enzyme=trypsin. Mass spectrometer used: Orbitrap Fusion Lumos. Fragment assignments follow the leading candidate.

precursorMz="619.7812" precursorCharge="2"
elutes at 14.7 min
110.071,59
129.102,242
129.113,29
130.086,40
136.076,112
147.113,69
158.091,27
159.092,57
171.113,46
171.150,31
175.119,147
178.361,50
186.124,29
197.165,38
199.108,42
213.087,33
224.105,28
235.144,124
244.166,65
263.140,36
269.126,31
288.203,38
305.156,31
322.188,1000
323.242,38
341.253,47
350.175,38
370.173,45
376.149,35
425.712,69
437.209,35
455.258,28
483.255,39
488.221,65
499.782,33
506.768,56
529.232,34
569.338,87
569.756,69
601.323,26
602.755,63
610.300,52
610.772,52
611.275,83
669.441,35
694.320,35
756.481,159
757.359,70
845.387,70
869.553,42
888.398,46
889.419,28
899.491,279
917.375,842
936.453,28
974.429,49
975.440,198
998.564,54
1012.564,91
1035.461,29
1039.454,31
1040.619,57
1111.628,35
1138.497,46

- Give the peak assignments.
  y1+ +R 175.119, y2+ +F 322.188, y5+ +QED 694.320, y6++ +R 425.712, b7+ 917.375, y1-NH3+ 158.091, parent-H2O++ 610.772, imm(R) 129.113, imm(W) 159.092

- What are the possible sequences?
  WSDRQEDFR
Probability: 0.98

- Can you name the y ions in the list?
  y1, y2, y5 and y6.

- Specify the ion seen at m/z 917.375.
  You are looking at b7+ at m/z 917.375, which corresponds to the first 7 residues (WSDRQED), charge 1+.

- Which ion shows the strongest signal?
  For m/z 322.188, the assignment is y2+: the last 2 residues (FR), charge 1+.

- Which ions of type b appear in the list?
  b7.